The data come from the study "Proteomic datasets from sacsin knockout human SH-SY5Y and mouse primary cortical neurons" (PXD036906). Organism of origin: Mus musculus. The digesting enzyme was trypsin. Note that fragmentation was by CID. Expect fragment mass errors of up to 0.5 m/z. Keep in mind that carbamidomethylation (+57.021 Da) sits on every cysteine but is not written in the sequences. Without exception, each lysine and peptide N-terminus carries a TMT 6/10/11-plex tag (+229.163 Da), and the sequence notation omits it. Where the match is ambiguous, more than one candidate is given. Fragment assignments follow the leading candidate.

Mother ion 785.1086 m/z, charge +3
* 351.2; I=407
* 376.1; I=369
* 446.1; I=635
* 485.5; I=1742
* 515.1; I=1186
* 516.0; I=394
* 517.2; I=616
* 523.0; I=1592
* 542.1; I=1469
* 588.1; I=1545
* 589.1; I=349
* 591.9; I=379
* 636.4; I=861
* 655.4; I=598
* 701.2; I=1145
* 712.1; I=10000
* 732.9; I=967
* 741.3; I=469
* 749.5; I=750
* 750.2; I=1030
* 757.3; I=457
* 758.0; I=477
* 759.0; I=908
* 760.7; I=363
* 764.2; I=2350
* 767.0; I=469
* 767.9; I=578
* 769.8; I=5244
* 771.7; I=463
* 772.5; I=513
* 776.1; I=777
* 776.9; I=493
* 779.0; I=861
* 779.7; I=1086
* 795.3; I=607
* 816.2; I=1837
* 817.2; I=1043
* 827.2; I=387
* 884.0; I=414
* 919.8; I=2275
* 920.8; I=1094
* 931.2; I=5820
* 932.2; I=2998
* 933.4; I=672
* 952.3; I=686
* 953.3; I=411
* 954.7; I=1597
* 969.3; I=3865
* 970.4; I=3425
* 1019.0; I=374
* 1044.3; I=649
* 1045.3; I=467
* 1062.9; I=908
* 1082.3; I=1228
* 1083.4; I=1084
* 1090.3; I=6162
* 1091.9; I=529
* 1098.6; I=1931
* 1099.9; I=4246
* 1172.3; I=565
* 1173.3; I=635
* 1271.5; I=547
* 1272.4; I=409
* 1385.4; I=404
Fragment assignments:
mz,ion
515.1,y4+
969.3,y6+
1082.3,y7+
542.1,y7++
655.4,y9++
712.1,y10++
769.8,y11++
954.7,y15++
1019.0,y16++
446.1,b2+
517.2,b3+
588.1,b4+
701.2,b5+
816.2,b6+
931.2,b7+
1044.3,b8+
523.0,b8++
1172.3,b9+
1271.5,b10+
636.4,b10++
741.3,b12++
919.8,b13++
1090.3,b16++
952.3,y6-NH3+
779.0,parent-H2O+++
516.0,y4+ 13C
589.1,b4+ 13C
817.2,b6+ 13C
932.2,b7+ 13C
953.3,y6-NH3+ 13C
1045.3,b8+ 13C
1272.4,b10+ 13C
Rank 1: SEAALDDLQVLPKPQDR [high]
PTMs: only the fixed ones
Formula: C97[13C]8H175N25[15N]2O33
Intensity explained: 65%
Source protein: Capping protein inhibiting regulator of actin like (Cracdl, E9Q3M9)
Protein's organism: Mus musculus
Residues the ladder does not order: P14-D16